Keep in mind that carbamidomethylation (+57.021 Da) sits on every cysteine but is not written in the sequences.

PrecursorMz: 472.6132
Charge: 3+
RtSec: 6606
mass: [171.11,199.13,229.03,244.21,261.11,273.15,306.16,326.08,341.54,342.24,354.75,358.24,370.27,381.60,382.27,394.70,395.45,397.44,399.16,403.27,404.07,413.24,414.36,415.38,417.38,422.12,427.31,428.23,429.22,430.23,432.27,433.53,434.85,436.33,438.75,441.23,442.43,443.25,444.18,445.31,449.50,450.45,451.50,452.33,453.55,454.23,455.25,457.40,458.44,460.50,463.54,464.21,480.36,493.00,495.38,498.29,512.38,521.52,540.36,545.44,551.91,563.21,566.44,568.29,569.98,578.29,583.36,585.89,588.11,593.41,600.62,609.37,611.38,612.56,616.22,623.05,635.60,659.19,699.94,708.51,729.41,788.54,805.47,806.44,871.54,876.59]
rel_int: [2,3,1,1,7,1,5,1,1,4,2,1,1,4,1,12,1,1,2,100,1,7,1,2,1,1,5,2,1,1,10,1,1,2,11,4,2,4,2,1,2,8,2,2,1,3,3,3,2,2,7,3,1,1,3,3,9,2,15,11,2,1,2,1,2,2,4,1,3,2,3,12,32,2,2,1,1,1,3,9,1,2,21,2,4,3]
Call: VVDLLAPYIK(carb)GGK
Confidence: probable
Mods: carbamylation on K10
Elemental formula: C66H110N16O18
Monoisotopic mass: 1414.8184 Da
Matched intensity: 68%
Cleavages seen: 7 of 12
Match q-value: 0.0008
From protein: ATP synthase subunit beta (atpD, P37809)
Species: Bacillus subtilis
Precursor neutral mass: 1414.818 Da
Order not shown by the fragments: D3-L4, P7-Y8, G11-K13
Assignments:
  171.11 a2
  199.13 b2
  261.11 y3
  306.16 b6²⁺
  394.70 y7-NH3²⁺ or y7-H2O²⁺
  403.27 y7²⁺
  427.31 b4
  432.27 y4
  436.33 b8²⁺
  438.75 y8²⁺
  495.38 y9²⁺
  512.38 a5
  540.36 b5
  545.44 y5
  593.41 b6-H2O
  609.37 y11²⁺
  611.38 b6
  612.56 b6 13C
  708.51 y6 or b7
  805.47 y7
  806.44 y7 13C
  871.54 b8
  876.59 y8

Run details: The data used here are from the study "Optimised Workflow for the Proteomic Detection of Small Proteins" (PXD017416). The origin of the sample is Bacillus subtilis subsp. subtilis str. 168. Experimental condition: strain: 168 trp+; material: cells; extract: Lys-C digest; method: LTQ Orbitrap Elite, CID. Spectra were acquired by CID fragmentation. Fragments were measured at unit resolution, so match them within 0.5 m/z.